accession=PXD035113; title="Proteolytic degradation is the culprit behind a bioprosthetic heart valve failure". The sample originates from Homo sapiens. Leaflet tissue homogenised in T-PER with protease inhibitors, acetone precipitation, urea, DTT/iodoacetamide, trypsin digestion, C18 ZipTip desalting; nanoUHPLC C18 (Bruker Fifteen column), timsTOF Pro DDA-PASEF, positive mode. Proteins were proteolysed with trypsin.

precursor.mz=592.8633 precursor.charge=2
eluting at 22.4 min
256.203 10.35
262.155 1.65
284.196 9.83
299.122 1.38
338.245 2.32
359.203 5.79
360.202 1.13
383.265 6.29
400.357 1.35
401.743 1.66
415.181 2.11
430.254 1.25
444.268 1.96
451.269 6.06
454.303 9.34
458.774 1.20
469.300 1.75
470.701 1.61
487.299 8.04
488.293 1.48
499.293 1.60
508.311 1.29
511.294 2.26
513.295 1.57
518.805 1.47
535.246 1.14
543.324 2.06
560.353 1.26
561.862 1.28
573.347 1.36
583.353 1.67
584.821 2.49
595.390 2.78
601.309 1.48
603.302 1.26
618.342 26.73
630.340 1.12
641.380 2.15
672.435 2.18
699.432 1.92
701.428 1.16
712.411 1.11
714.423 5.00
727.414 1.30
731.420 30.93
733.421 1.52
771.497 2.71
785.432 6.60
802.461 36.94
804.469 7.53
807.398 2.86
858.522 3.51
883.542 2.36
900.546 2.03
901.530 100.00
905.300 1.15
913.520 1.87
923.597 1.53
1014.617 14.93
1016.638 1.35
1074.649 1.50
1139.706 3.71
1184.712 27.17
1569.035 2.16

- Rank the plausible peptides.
  (cam)-LIVALMKPSR
Match confidence: 85%

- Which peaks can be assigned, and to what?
  y2+ 262.155; y3+ 359.203; y4+ 487.299; y5+ 618.342; y6+ 731.420; y7+ 802.461; y8+ 901.530; y8++ 451.269; y9+ 1014.617; b2+ 284.196; b3+ 383.265; b4+ 454.303; y5-NH3+ 601.309; y7-NH3+ 785.432; y9-NH3++ 499.293; a2+ 256.203; parent+ 1184.712; int. ALMK 444.268

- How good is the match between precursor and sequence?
  Expected m/z 592.8628; deviation +0.8 ppm.

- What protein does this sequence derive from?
  Annexin A5 (ANXA5, P08758), residues 80 to 89.

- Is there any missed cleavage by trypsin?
  Count: 0.

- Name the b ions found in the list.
  b2, b3 and b4.